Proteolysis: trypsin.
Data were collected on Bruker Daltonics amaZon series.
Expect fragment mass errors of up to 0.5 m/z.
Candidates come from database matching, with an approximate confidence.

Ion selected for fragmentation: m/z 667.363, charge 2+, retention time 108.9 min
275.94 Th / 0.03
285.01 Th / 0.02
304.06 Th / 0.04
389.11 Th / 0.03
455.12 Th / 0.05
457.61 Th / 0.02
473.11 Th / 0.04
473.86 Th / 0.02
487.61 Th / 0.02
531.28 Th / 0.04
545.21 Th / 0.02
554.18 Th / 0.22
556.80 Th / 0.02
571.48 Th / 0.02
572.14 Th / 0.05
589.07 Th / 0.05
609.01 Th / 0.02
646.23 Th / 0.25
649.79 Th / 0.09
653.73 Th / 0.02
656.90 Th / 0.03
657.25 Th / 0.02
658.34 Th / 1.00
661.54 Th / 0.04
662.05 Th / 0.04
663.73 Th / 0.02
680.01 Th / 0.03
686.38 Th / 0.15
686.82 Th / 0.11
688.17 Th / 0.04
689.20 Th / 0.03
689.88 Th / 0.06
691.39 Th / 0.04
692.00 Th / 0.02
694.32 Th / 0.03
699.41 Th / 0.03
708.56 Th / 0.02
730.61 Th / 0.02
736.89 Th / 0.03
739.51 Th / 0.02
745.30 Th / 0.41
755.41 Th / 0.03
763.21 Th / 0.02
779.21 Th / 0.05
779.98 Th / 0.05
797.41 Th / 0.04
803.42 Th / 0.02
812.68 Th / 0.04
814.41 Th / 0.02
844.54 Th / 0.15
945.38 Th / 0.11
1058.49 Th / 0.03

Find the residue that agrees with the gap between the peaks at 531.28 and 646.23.
A residue mass of 115.03, that of aspartate (D), matches the observed gap of 114.95.

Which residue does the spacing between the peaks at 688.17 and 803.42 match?
Gap of 115.25 observed, consistent with residue mass 115.03 for aspartate (D).

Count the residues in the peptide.
The peptide is 11 residues long.

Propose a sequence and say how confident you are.
QFLTVVDNLER
Confidence: firm
Close rivals: -

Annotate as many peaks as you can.
304.06 is y2, 531.28 is y4, 646.23 is y5, 745.30 is y6, 844.54 is y7, 945.38 is y8, 1058.49 is y9, 275.94 is b2, 389.11 is b3, 688.17 is b6, 803.42 is b7, 473.11 is b4-NH3, 572.14 is b5-NH3, 658.34 is prec-H2O(2+)

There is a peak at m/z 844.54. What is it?
m/z 844.54: y7, the last 7 residues (VVDNLER), charge 1+.